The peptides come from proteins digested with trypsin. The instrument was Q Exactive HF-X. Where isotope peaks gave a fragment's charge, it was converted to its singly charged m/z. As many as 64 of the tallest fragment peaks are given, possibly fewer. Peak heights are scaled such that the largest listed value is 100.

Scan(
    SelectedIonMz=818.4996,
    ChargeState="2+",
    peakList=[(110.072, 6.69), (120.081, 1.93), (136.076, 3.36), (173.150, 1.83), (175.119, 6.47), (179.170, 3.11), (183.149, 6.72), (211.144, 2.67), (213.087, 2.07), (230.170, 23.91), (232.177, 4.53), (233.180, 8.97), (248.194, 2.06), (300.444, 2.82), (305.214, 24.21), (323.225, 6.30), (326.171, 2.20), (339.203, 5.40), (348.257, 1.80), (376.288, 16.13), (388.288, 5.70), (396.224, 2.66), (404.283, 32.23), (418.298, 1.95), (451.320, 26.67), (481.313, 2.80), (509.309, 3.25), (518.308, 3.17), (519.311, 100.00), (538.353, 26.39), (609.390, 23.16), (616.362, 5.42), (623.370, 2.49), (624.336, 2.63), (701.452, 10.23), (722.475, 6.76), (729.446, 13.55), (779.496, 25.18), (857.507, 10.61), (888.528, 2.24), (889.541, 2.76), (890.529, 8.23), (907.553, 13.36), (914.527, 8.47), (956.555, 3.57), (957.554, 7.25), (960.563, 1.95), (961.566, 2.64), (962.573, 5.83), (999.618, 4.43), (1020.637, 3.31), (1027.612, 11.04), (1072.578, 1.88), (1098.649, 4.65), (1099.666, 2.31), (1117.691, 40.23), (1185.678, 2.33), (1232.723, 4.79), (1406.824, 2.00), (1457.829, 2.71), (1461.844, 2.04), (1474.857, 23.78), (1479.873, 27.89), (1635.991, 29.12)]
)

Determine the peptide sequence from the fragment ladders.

A neutral mass of 1634.985 Da follows from the precursor at m/z 818.4996 with charge 2+.

For the y series, read from the C-terminus and start from water plus a proton (19.018):
y1 451.320: +432.302 = K(+304.21)
y2 538.353: +87.033 = S
y3 609.390: +71.037 = A
y4 722.475: +113.085 = L/I
y5 779.496: +57.021 = G
y6 907.553: +128.057 = Q
y7 1020.637: +113.084 = L/I
y8 1117.691: +97.054 = P
y9 1232.723: +115.032 = maybe D
Spacing between the final y ion and MH+: 403.27 = V with the terminal +304.21

b fragments, read from the N-terminus, starting with one proton (1.007):
b1 404.283: +403.276 = V with the terminal +304.21
b2 519.311: +115.028 = maybe D
b3 616.362: +97.051 = P
b4 729.446: +113.084 = L/I
b5 857.507: +128.061 = Q
b6 914.527: +57.020 = G
b7 1027.612: +113.085 = L/I
b8 1098.649: +71.037 = A
b9 1185.678: +87.029 = S
Step from the final b ion to the whole peptide (MH+ - H2O): 432.30 = K(+304.21)

Sequence with mass gaps: [TMTpro]-V<115.028>PLQGLASK[TMTpro]. Each L may be isoleucine.

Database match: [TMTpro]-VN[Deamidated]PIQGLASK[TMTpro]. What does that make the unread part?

The gap of 115.028 is N[Deamidated], calculated 115.027.
The whole peptide comes to 1634.985 Da, against 1634.985 measured.

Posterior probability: 99%
Labelled peaks: y1 (451.320); y2 (538.353); y3 (609.390); y4 (722.475); y5 (779.496); y6 (907.553); y7 (1020.637); y8 (1117.691); y9 (1232.723); b1 (404.283); b2 (519.311); b3 (616.362); b4 (729.446); b5 (857.507); b6 (914.527); b7 (1027.612); b8 (1098.649); b9 (1185.678); y6-H2O (889.541); y6-NH3 (890.529); a1 (376.288); a4 (701.452); a7 (999.618); parent (1635.991); internal-PI-CO (183.149); internal-PI (211.144); internal-N[Deamidated]P (213.087); internal-N[Deamidated]PI (326.171); internal-PIQ (339.203); internal-PIQG (396.224); internal-PIQGL (509.309); tag ion (305.214)